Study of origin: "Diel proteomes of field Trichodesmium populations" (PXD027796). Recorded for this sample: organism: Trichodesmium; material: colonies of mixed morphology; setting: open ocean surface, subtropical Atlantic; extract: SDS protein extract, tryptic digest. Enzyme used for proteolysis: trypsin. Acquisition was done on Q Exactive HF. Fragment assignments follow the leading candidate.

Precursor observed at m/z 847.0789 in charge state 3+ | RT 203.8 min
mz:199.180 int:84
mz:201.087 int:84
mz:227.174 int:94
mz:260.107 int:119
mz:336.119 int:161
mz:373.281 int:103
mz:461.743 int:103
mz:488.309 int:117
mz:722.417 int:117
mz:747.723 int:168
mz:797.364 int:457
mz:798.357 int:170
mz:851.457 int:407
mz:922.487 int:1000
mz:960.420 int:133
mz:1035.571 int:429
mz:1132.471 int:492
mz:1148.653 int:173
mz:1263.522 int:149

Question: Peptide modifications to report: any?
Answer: Yes, modified as follows: oxidation on M1.

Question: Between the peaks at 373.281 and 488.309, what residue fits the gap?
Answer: The residue mass of aspartate (D) is 115.027, which matches the gap of 115.028.

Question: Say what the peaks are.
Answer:
- 373.281: y3 +LLK
- 488.309: y4 +D
- 722.417: y6 +AY
- 851.457: y7 +E
- 922.487: y8 +A
- 461.743: y8²⁺
- 1035.571: y9 +I
- 1148.653: y10 +L
- 797.364: b7
- 960.420: b8 +Y
- 1132.471: b10 +GD
- 1263.522: b11 +M
- 199.180: internal LI-CO
- 201.087: internal AE
- 227.174: internal LI
- 260.107: internal MQ
- 336.119: internal YGD

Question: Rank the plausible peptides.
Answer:
1. M(ox)VHNGIEYGDMQLIAEAYDLLK, probability 95%
2. M(ox)VHNGIEYGDMQLIAEAYDILK, probability 5%
The sequence fits with Ile and with Leu.

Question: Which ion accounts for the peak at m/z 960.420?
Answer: The m/z 960.420 peak is b8, meaning the first 8 residues (MVHNGIEY), charge 1+.